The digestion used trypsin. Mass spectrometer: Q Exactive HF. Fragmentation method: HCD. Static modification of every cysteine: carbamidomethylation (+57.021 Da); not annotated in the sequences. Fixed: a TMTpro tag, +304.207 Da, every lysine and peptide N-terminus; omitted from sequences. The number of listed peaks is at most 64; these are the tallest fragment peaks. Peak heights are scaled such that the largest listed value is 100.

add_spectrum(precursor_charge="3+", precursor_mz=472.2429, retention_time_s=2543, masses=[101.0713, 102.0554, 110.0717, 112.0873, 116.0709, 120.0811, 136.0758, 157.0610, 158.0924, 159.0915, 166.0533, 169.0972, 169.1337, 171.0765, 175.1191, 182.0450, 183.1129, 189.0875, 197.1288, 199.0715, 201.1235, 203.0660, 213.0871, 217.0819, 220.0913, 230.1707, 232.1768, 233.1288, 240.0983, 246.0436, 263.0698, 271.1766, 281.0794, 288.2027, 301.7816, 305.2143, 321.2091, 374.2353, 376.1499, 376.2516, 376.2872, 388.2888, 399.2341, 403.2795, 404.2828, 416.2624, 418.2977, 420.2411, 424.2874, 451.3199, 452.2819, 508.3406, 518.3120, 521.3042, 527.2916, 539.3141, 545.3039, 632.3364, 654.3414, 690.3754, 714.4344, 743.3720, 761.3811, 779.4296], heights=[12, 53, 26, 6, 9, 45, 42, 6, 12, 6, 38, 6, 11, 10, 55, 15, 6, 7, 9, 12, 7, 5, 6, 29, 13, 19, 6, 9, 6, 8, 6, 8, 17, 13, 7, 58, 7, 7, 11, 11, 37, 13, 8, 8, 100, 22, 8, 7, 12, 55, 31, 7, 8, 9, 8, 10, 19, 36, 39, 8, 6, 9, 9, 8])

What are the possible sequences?
FSDESEQIR
Match probability: 0.99

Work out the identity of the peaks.
175.1191 is y1, 288.2027 is y2, 416.2624 is y3, 545.3039 is y4, 632.3364 is y5, 761.3811 is y6, 452.2819 is b1, 539.3141 is b2, 654.3414 is b3, 158.0924 is y1-NH3, 271.1766 is y2-NH3, 399.2341 is y3-NH3, 527.2916 is y4-H2O, 743.3720 is y6-H2O, 521.3042 is b2-H2O, 424.2874 is a1, 101.0713 is Imm-Q, 102.0554 is Imm-E, 112.0873 is Imm-R-NH3, 120.0811 is Imm-F, 305.2143 is intact tag

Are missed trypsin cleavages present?
No missed sites.

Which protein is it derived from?
Polyadenylate-binding protein RBP45B (RBP45B, Q9SAB3), residues 204 to 212; the same sequence is also encoded elsewhere (other genes: 1).

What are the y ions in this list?
y1, y2, y3, y4, y5 and y6.